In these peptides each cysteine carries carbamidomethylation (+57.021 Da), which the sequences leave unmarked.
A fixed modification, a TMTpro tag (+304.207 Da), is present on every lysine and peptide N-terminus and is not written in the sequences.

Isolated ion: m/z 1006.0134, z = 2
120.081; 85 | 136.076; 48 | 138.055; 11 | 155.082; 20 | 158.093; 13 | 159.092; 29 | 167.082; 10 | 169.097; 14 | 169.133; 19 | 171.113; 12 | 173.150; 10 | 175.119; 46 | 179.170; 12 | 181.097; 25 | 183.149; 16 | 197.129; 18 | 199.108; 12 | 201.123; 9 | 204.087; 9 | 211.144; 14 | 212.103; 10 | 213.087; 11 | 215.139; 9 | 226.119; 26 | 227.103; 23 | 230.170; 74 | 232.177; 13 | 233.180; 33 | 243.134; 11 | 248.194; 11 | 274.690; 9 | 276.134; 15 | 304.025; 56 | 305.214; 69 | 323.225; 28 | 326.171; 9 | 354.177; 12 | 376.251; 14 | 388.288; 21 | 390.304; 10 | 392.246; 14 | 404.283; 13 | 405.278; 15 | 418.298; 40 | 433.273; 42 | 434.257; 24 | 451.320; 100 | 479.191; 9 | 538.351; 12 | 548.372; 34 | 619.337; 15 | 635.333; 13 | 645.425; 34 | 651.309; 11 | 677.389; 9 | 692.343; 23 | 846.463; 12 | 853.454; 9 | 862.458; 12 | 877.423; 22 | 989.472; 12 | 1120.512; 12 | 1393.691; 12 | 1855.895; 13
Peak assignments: 120.081 Imm-F | 158.093 y(1)-NH3+ | 159.092 Imm-W | 175.119 y(1)+ | 305.214 cleaved tag | 405.278 a(1)+ | 433.273 b(1)+ | 619.337 b(3)+ | 877.423 b(5)+
Candidate peptides:
1. QADEEFQILANSWR (0.90)
Calculated mass: 2010.0131 Da
Share of listed intensity explained: 24%
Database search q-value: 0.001
Residues whose order the peaks leave open: A2-D3, F6-W13

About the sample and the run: Sample species: Rattus norvegicus. The sample: strain: Wistar (RjHan:WI), male; material: liver; fraction: 2. Proteolysis: trypsin. Which instrument and fragmentation? Q Exactive HF and HCD.